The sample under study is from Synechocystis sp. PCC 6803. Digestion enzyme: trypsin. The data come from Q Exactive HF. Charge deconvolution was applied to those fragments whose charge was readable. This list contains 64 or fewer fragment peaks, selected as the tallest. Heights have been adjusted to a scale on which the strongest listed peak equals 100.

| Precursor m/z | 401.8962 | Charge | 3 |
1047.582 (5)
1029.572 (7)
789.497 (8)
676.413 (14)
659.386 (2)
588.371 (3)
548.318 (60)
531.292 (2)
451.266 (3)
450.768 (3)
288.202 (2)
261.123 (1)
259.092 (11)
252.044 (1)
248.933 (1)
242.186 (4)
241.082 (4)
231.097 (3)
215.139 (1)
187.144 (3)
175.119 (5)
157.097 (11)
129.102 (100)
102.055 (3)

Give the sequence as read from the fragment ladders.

The precursor sits at m/z 401.8962 with charge 3+, so the neutral mass is 1202.667 Da.

With water plus a proton (19.018) as the starting point, the y ladder from the C-terminus reads:
y1 175.119: +156.101 = R
y2 288.202: +113.083 = L/I
y3 451.266: +163.064 = Y
y4 548.318: +97.052 = P
y5 676.413: +128.095 = K
y6 789.497: +113.084 = L/I
y8 1047.582: +258.085 = tentatively E + E
From the end of the y ladder to the whole peptide (MH+): 156.09 = a gap, perhaps R, or G + V

So far the sequence reads <156.09><258.085>LKPYLR, with masses in place of the unread parts. Each L may be isoleucine.

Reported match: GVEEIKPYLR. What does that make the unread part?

- GV: calculated 156.090, observed 156.09
- EE: calculated 258.085, observed 258.085
Calculated mass 1202.666 Da; observed 1202.667 Da.

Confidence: 99%
Labelled peaks: imm(E) at 102.055; a(2) at 129.102; b(2) at 157.097; y(1) at 175.119; int EE-CO at 231.097; int EE-H2O at 241.082; int IK at 242.186; int EE at 259.092; int PY at 261.123; y(2) at 288.202; y(7)-H2O^2+ at 450.768; y(3) at 451.266; y(4)-NH3 at 531.292; y(4) at 548.318; y(5)-NH3 at 659.386; y(5) at 676.413; y(6) at 789.497; y(8) at 1047.582